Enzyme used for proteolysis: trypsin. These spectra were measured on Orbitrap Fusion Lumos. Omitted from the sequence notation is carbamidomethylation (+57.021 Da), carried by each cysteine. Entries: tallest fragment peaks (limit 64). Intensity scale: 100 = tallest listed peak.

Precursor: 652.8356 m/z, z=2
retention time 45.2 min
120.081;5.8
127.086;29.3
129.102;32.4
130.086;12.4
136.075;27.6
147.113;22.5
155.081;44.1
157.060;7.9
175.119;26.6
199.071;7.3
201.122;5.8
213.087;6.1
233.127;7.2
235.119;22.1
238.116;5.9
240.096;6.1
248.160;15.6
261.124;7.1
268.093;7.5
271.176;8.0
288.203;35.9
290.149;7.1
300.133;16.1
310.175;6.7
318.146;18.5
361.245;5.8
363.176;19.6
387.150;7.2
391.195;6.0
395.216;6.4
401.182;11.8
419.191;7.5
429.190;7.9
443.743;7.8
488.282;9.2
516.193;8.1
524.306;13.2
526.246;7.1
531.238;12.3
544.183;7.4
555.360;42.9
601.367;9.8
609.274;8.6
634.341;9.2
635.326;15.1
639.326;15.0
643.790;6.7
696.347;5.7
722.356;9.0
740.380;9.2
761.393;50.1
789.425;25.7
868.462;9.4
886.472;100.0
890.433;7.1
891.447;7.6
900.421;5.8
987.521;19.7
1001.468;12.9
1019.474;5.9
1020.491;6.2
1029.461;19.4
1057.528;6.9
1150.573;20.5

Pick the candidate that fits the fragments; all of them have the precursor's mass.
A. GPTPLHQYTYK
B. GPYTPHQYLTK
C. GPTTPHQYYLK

GPYTPHQYLTK, listed as B. Match counts for b and y ions: 4 for A, 13 for B and 3 for C.

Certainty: 0.99
Marked peaks:
mz,ion
127.086,a2
129.102,y1-H2O
130.086,y1-NH3
136.075,Y immonium
147.113,y1
155.081,b2
233.127,internal-PY-CO
235.119,internal-PH
248.160,y2
261.124,internal-PY
290.149,a3
300.133,b3-H2O
318.146,b3
361.245,y3
363.176,internal-PHQ
391.195,a4
395.216,y6++
401.182,b4-H2O
419.191,b4
429.190,internal-HQY
443.743,y7++
524.306,y4
639.326,internal-PHQYL
789.425,y6
868.462,y7-H2O
886.472,y7
987.521,y8
1150.573,y9